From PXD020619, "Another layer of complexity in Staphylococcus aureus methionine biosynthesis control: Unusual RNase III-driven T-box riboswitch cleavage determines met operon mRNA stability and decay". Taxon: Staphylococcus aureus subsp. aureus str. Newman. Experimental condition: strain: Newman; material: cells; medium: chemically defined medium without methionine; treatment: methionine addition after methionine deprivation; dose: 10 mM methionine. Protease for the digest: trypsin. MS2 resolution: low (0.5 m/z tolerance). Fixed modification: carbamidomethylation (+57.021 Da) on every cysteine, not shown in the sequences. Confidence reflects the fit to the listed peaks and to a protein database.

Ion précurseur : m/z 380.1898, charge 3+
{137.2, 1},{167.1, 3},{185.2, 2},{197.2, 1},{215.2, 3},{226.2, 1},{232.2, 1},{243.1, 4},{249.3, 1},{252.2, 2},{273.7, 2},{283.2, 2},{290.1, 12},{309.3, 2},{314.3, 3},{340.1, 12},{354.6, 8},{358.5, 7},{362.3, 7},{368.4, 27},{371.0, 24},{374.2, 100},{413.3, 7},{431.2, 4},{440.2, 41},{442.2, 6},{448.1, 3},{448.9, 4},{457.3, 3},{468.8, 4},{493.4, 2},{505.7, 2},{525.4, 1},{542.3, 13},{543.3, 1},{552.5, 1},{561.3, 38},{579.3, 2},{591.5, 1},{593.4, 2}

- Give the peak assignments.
  314.3: y2, 542.3: y4, 340.1: y5^2+, 440.2: y7^2+, 167.1: y1-H2O, 243.1: b2-NH3, 442.2: b4-H2O, 290.1: b5-H2O^2+, 374.2: parent-H2O^3+, 543.3: y4 iso1

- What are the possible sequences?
  QMSIHEVER[+10.0083]
Confidence: 0.99

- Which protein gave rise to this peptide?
  NAD-specific glutamate dehydrogenase (gluD, Q99VD0), residues 115 to 123.

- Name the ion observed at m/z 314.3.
  What appears at m/z 314.3 is y2, namely the last 2 residues (ER), charge 1+.